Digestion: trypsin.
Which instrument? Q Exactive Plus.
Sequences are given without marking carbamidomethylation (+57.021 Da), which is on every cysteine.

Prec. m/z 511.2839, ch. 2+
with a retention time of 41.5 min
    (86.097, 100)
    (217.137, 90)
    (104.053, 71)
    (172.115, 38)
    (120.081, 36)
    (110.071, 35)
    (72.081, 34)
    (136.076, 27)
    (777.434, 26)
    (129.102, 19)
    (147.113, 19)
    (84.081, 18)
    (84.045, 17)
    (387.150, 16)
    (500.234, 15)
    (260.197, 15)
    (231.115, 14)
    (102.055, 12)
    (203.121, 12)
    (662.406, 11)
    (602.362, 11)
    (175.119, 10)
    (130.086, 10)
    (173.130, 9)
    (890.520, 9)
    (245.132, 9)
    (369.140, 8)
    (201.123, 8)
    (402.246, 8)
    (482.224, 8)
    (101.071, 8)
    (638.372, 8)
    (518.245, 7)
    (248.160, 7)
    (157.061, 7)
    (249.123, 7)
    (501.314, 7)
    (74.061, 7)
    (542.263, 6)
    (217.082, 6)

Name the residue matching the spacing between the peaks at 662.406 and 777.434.
The match is aspartate (D): gap 115.028, residue mass 115.027.

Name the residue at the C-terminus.
Lysine [K].

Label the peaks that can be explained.
* 74.06 = imm. T
* 84.08 = imm. K-NH3
* 86.10 = imm. L/I
* 104.05 = imm. M
* 129.10 = y1-H2O
* 130.09 = y1-NH3
* 147.11 = y1
* 217.08 = int(DT)
* 217.14 = a2
* 245.13 = b2
* 260.20 = y2
* 662.41 = y6
* 777.43 = y7
* 890.52 = y8

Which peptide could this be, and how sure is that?
MLDTSTLLK
Chance of being right: 99%

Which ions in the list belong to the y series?
y1, y2, y6, y7 and y8.

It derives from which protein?
Uncharacterized protein (LOC101113728, A0AC11ESM5), residues 475 to 483; the same sequence is also encoded elsewhere (other genes: 1).

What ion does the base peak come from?
At m/z 86.097 the ion is imm. L/I, which denotes the immonium ion of leucine or isoleucine.

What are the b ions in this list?
b2.